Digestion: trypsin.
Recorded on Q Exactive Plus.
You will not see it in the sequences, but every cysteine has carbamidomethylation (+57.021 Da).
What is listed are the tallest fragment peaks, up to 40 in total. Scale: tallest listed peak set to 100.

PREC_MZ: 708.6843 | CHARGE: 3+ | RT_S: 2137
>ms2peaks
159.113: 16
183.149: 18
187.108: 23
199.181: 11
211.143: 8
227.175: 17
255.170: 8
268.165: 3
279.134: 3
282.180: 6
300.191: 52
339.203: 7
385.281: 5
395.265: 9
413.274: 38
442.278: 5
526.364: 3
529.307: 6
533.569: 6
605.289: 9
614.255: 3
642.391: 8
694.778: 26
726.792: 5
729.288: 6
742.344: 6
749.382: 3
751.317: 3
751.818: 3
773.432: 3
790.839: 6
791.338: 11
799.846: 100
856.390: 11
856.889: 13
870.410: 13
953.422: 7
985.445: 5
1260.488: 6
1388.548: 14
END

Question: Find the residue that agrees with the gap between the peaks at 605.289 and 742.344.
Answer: The distance between the peaks is 137.055, which fits the residue mass of histidine (H), 137.059.

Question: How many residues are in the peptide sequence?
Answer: 20 residues in total.

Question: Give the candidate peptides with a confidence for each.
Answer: SVILIPIGACDDGAHSQNEK
How sure: confident
Close rivals: none in contention

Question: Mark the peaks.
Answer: 605.289 [y5]; 742.344 [y6]; 870.410 [y8]; 985.445 [y9]; 1260.488 [y11]; 1388.548 [y13]; 694.778 [y13²⁺]; 751.317 [y14²⁺]; 799.846 [y15²⁺]; 856.390 [y16²⁺]; 187.108 [b2]; 300.191 [b3]; 413.274 [b4]; 526.364 [b5]; 790.839 [y15-H2O²⁺]; 791.338 [y15-NH3²⁺]; 282.180 [b3-H2O]; 395.265 [b4-H2O]; 159.113 [a2]; 385.281 [a4]; 183.149 [int(IP-CO)]; 199.181 [int(IL-CO)]; 211.143 [int(IP)]; 227.175 [int(IL)]; 268.165 [int(PIG)]; 339.203 [int(PIGA)]; 751.818 [y14²⁺+i]; 856.889 [y16²⁺+i]

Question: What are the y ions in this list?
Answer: y5, y6, y8, y9, y11, y13, y14, y15 and y16.

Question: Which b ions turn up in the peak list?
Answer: b2, b3, b4 and b5.

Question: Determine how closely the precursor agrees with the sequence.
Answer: Theoretical m/z 708.6845; mass error -0.3 ppm.

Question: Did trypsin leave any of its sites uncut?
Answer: The peptide contains none.